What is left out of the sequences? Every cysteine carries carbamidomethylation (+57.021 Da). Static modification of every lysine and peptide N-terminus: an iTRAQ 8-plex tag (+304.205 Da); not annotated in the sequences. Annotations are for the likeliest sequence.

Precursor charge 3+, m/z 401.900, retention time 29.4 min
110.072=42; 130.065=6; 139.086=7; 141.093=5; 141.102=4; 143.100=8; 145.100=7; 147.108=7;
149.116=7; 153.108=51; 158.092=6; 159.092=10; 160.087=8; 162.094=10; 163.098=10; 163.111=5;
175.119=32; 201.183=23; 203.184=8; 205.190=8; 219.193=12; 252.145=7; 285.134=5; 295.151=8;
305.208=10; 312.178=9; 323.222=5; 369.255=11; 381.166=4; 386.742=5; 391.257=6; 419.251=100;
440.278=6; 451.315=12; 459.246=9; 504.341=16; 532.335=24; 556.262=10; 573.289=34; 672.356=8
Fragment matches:
m/z 110.072: H immonium
m/z 158.092: y(1)-17
m/z 175.119: y(1)
m/z 285.134: int. FH
m/z 295.151: y(2)-17
m/z 312.178: y(2)
m/z 391.257: a(1)
m/z 419.251: b(1)
m/z 459.246: y(3)
m/z 504.341: a(2)
m/z 532.335: b(2)
m/z 556.262: y(4)-17
m/z 573.289: y(4)
m/z 672.356: y(5)
Call: NLVNFHR (confidence 0.99)
PTMs: only the fixed ones
Share of listed intensity explained: 55%
Cleavages seen: 6 of 6
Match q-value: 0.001
From protein: Phospholipase A2, membrane associated (PLA2G2A, P14555)
Protein's organism: Homo sapiens
Measured neutral mass: 1202.678 Da
Specificity: one end was not made by the enzyme
Order not shown by the fragments: none

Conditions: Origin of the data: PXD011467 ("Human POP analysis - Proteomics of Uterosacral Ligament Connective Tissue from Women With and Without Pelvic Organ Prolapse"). The sample under study is from Homo sapiens. The sample: material: uterosacral ligament connective tissue. Proteins were proteolysed with trypsin. The instrument used was Q Exactive.